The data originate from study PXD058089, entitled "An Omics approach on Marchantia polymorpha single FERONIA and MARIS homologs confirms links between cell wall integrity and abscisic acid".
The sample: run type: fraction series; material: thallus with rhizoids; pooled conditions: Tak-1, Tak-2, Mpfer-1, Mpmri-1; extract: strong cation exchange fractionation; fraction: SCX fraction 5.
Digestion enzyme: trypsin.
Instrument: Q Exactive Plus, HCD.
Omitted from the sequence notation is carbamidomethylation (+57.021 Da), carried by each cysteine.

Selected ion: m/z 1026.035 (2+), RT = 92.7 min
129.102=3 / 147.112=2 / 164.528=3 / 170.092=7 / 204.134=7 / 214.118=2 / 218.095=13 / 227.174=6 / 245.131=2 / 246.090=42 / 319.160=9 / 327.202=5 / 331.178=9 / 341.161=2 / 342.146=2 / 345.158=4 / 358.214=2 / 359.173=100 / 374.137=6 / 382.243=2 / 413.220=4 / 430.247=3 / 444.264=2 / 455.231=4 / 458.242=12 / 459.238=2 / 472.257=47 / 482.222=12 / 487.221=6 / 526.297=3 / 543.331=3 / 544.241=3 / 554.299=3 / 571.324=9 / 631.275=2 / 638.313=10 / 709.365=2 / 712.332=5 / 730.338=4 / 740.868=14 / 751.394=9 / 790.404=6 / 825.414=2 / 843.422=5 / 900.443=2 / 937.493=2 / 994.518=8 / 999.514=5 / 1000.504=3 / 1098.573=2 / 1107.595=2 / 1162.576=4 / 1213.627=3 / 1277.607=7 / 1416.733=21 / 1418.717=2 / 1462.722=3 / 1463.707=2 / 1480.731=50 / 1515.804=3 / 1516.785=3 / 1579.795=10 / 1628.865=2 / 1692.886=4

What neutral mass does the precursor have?
Neutral mass = 2 × (m/z − 1.00728) = 2050.055 Da.

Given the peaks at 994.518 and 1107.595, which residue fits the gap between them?
Spacing 113.077 -> leucine or isoleucine (L/I), residue mass 113.084.

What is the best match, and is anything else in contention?
1) NMIIVPEM(ox)IGSVIGVYN(deam)GK (confidence 98%)

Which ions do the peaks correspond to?
m/z 129.102: y1-H2O
m/z 147.112: y1
m/z 204.134: y2
m/z 218.095: a2
m/z 227.174: II internal
m/z 245.131: MI internal
m/z 246.090: b2
m/z 319.160: y3
m/z 331.178: a3
m/z 341.161: b3-H2O
m/z 342.146: b3-NH3
m/z 358.214: MII internal
m/z 359.173: b3
m/z 374.137: PEM(ox) internal
m/z 444.264: a4
m/z 455.231: b4-NH3
m/z 472.257: b4
m/z 482.222: y4
m/z 487.221: PEM(ox)I internal
m/z 543.331: a5
m/z 544.241: PEM(ox)IG internal
m/z 554.299: y11 2+
m/z 571.324: b5
m/z 631.275: PEM(ox)IGS internal
m/z 638.313: y6
m/z 740.868: y14 2+
m/z 751.394: y7
m/z 790.404: y15 2+
m/z 937.493: y9
m/z 994.518: y10
m/z 1107.595: y11
m/z 1416.733: y14-CH4SO
m/z 1462.722: y14-H2O
m/z 1463.707: y14-NH3
m/z 1480.731: y14
m/z 1515.804: y15-CH4SO
m/z 1579.795: y15
m/z 1692.886: y16

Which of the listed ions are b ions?
b2, b3, b4 and b5.

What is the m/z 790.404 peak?
m/z 790.404, ion y15 2+, the last 15 residues (VPEMIGSVIGVYNGK), charge 2+.

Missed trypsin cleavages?
No.

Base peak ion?
At m/z 359.173: b3, corresponding to the first 3 residues (NMI), charge 1+.